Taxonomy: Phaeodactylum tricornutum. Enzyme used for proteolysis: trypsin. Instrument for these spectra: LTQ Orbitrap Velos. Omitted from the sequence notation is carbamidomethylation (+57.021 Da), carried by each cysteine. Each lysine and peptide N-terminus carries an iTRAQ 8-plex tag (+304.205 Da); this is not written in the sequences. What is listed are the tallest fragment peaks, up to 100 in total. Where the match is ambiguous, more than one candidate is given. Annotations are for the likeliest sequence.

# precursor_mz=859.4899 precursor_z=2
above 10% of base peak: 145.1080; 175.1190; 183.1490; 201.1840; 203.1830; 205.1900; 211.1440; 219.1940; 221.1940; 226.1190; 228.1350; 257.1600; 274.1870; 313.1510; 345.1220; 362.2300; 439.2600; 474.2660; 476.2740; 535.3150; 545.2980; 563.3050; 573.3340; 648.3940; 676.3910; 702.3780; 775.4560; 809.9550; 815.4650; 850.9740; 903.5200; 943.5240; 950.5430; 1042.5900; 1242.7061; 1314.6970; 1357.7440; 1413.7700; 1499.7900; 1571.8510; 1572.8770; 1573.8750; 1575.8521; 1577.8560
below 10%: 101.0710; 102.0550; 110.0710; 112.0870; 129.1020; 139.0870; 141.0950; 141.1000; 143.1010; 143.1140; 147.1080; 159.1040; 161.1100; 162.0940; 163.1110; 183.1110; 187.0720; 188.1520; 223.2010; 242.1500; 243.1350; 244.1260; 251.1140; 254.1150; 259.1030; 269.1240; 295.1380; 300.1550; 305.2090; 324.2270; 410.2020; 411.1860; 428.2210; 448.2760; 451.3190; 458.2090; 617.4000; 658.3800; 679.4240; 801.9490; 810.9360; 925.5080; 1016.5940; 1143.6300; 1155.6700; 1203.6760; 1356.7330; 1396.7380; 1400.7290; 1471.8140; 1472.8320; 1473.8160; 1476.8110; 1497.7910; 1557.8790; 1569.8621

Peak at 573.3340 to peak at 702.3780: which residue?
The gap is 129.0440, which matches glutamate (E), residue mass 129.0426.

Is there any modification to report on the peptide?
No reportable modification.

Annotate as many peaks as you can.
[(274.19, "y2 +RV"), (573.33, "y5 +GLE"), (702.38, "y6 +E"), (815.47, "y7 +L"), (943.52, "y8 +Q"), (1042.59, "y9 +V"), (1155.67, "y10 +I"), (1242.71, "y11 +S"), (1356.73, "y12 +N"), (362.23, "b1 +G"), (476.27, "b2 +N"), (563.31, "b3 +S"), (676.39, "b4 +I"), (775.46, "b5 +V"), (903.52, "b6 +Q"), (1016.59, "b7 +L"), (257.16, "y2-NH3"), (925.51, "y8-H2O"), (545.30, "b3-H2O"), (658.38, "b4-H2O"), (448.28, "a2"), (535.32, "a3"), (648.39, "a4"), (850.97, "p-NH3++"), (300.16, "internal LEG"), (101.07, "imm. Q"), (102.06, "imm. E"), (112.09, "imm. R-NH3"), (305.21, "cleaved tag"), (1357.74, "y12 13C")]

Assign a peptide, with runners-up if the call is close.
  GNSIVQLEGLERV (99%)

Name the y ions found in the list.
y2, y5, y6, y7, y8, y9, y10, y11 and y12.

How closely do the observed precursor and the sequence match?
Theory gives m/z 859.4911; the error is then -1.4 ppm.

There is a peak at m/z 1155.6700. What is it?
m/z 1155.6700 is due to y10, that is, the last 10 residues (IVQLEGLERV), charge 1+.

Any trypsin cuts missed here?
It contains 1, located after R12.